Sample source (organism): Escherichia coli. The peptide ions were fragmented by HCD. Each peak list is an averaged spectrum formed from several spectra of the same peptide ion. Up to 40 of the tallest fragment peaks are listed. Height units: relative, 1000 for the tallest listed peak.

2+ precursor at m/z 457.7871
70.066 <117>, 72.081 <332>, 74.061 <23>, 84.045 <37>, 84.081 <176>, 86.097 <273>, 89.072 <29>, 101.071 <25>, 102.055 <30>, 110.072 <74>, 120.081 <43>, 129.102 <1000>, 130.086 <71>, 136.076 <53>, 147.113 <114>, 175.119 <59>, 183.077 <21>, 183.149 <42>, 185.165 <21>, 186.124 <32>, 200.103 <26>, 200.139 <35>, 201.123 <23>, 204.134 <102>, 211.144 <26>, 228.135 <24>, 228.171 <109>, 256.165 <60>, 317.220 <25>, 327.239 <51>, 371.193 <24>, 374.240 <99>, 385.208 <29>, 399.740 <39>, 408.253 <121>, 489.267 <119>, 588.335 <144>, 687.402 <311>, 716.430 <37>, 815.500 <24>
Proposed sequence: VKVVN[Deamidated]GLGK, 0.99
Chemical formula: C41H75N11O12 | Bonds covered: 8 of 8 | Protein: Dihydrolipoyl dehydrogenase (lpdA, P0A9P0) | Residues: 110-118 | Organism: Escherichia coli
Identified fragments: 147.113 [y1], 204.134 [y2], 317.220 [y3], 374.240 [y4], 489.267 [y5], 588.335 [y6], 687.402 [y7], 815.500 [y8], 408.253 [y8^2], 228.171 [b2], 327.239 [b3], 129.102 [y1-H2O], 130.086 [y1-NH3], 186.124 [y2-H2O], 399.740 [y8-NH3^2], 211.144 [b2-NH3], 228.135 [int(GLG)], 371.193 [int(VVN[Deamidated]G)], 385.208 [int(VN[Deamidated]GL)], 72.081 [immonium V], 84.081 [immonium K-NH3], 86.097 [immonium L/I]